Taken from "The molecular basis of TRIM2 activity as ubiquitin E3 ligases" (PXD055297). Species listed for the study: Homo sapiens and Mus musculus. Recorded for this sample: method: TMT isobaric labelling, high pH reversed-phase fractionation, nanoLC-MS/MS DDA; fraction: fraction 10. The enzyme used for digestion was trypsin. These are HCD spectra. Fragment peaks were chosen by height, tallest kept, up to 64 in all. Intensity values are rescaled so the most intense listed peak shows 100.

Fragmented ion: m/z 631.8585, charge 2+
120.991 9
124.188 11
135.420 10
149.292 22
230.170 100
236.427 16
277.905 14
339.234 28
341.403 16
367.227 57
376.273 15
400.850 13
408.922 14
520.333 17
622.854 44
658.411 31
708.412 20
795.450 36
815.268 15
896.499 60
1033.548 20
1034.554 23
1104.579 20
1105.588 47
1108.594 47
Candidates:
1) (+229.16)-HTSSTGSK(+229.16) (prob. 98%)
Modifications: a TMT 6/10/11-plex tag on the N-terminus and a TMT 6/10/11-plex tag on K8
Formula: C47[13C]8H93N13[15N]2O18
Precursor mass error: -0.6 ppm
Protein match: Calpastatin (Cast, P51125)
Residues whose order the peaks leave open: S4-T5, G6-S7
Explained peaks: {"230.170": "cleaved tag", "896.499": "y7", "367.227": "b1", "622.854": "precursor-H2O++", "795.450": "y6", "339.234": "a1", "708.412": "y5", "520.333": "y3", "376.273": "y1"}